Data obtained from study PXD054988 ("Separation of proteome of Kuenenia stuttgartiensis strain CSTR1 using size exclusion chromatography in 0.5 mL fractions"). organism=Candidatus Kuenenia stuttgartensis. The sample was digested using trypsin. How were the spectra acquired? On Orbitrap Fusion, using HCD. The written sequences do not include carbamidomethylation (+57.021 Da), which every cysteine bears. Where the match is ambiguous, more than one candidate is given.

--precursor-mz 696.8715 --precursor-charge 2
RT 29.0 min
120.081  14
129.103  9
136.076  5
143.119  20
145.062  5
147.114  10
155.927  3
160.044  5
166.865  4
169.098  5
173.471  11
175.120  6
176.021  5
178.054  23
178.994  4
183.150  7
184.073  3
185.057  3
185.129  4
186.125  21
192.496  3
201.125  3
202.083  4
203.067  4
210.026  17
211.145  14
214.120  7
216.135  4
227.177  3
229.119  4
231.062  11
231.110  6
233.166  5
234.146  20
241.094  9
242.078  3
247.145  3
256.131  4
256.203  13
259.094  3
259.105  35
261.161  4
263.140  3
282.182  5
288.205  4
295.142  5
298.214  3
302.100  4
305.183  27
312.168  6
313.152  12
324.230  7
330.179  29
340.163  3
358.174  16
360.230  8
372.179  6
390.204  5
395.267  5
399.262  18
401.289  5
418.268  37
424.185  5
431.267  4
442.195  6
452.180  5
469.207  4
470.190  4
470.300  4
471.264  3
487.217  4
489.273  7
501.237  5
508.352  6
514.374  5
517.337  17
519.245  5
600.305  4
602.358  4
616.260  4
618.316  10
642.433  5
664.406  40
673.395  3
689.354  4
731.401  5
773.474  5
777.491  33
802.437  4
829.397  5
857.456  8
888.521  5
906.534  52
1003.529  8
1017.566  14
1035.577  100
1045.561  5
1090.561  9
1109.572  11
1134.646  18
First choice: GSNVEEIFVLASK
Confidence: 0.99
Lower-ranked matches: n/a
Mods: none
Formula: C62H101N15O21
Calculated mass: 1391.7296 Da
Precursor mass error: -0.9 ppm
Explained intensity: 62%
Cleavages seen: 11 of 12
Organism: Kuenenia stuttgartiensis
Measured neutral mass: 1391.728 Da
Termini: one end was not made by the enzyme
Peak annotations: 120.081 = Imm-F | 129.103 = y1-H2O | 145.062 = b2 | 147.114 = y1 | 184.073 = internal-SN-H2O | 185.129 = internal-LA | 186.125 = internal-NV-CO | 201.125 = internal-VE-CO | 202.083 = internal-SN | 214.120 = internal-NV | 216.135 = y2-H2O | 229.119 = internal-VE | 231.110 = a3 | 233.166 = internal-IF-CO | 234.146 = y2 | 241.094 = b3-H2O | 242.078 = b3-NH3 | 247.145 = internal-FV | 259.094 = internal-EE | 259.105 = b3 | 261.161 = internal-IF | 305.183 = y3 | 330.179 = a4 | 340.163 = b4-H2O | 358.174 = b4 | 360.230 = internal-IFV | 372.179 = internal-EEI | 390.204 = internal-EIF | 418.268 = y4 | 431.267 = internal-FVLA | 469.207 = b5-H2O | 470.190 = b5-NH3 | 487.217 = b5 | 489.273 = internal-EIFV | 517.337 = y5 | 519.245 = internal-EEIF | 616.260 = b6 | 664.406 = y6 | 777.491 = y7 | 888.521 = y8-H2O | 906.534 = y8 | 1017.566 = y9-H2O | 1035.577 = y9 | 1134.646 = y10